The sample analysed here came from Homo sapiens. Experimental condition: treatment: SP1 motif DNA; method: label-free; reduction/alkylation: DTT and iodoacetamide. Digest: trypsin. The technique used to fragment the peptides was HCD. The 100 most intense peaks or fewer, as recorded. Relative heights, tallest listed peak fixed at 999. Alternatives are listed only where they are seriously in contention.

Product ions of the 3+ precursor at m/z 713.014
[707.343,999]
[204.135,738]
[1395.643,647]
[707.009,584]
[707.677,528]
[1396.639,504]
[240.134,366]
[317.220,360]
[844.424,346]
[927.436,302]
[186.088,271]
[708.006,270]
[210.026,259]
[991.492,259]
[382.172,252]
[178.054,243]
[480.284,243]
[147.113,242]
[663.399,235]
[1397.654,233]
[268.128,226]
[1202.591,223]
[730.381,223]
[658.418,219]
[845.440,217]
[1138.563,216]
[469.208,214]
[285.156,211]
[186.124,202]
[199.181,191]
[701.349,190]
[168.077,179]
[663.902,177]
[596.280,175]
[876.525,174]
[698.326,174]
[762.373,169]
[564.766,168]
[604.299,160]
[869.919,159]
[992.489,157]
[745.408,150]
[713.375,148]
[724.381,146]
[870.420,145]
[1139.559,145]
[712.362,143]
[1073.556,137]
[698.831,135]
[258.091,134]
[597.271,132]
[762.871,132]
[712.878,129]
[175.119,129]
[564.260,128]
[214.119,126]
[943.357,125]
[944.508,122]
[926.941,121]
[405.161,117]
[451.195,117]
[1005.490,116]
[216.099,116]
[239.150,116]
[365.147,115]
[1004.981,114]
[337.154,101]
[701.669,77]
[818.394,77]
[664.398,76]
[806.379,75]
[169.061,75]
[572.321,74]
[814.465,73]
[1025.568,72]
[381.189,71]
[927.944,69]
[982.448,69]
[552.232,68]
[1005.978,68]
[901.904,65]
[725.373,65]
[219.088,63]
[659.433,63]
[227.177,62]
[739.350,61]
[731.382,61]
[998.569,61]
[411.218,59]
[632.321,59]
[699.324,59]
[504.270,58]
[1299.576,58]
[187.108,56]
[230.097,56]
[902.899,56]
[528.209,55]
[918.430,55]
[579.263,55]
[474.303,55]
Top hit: QGVNSQKPC(+57.02)FFNSYYIGK - 0.99
PTMs: carbamidomethylation on C9 | Formula: C97H141N25O28S | Theoretical neutral mass: 2136.0099 Da | Matched intensity: 65% | Bond coverage: 14 of 17 | From protein: ATPase family AAA domain-containing protein 5 (ATAD5, Q96QE3) | Measured neutral mass: 2136.020 Da | Order taken from the database: S5-Q6, P8-C9, S13-Y14
Ion assignments: y1 at 147.113, b2-H2O at 168.077, b2-NH3 at 169.061, b2 at 186.088, y2-H2O at 186.124, y2-NH3 at 187.108, y2 at 204.135, internal VN at 214.119, internal SQ at 216.099, internal PC(+57.02)-CO at 230.097, internal PC(+57.02) at 258.091, b3-NH3 at 268.128, b3 at 285.156, y3 at 317.220, internal NSY at 365.147, b4-H2O at 381.189, b4-NH3 at 382.172, internal PC(+57.02)F at 405.161, b8-H2O^2 at 411.218, b5-NH3 at 469.208, y4 at 480.284, internal NSYY at 528.209, internal PC(+57.02)FF at 552.232, b10-H2O^2 at 564.766, b6-H2O at 596.280, y11^2 at 698.326, y11^2 iso1 at 698.831, prec-H2O^3 at 707.009, prec-NH3^3 at 707.343, prec-NH3^3 iso1 at 707.677, prec-NH3^3 iso2 at 708.006, b7-H2O at 724.381, y6 at 730.381, y6 iso1 at 731.382, y12^2 at 762.373, y12^2 iso1 at 762.871, y7 at 844.424, y14^2 at 869.919, y14^2 iso1 at 870.420, b15-H2O^2 at 901.904, y15-NH3^2 at 918.430, y15^2 at 926.941, b9-NH3 at 982.448, y8 at 991.492, y8 iso1 at 992.489, y17^2 at 1004.981, y17^2 iso1 at 1005.490, y9 at 1138.563, y9 iso1 at 1139.559, y11 at 1395.643, y11 iso1 at 1396.639, y11 iso2 at 1397.654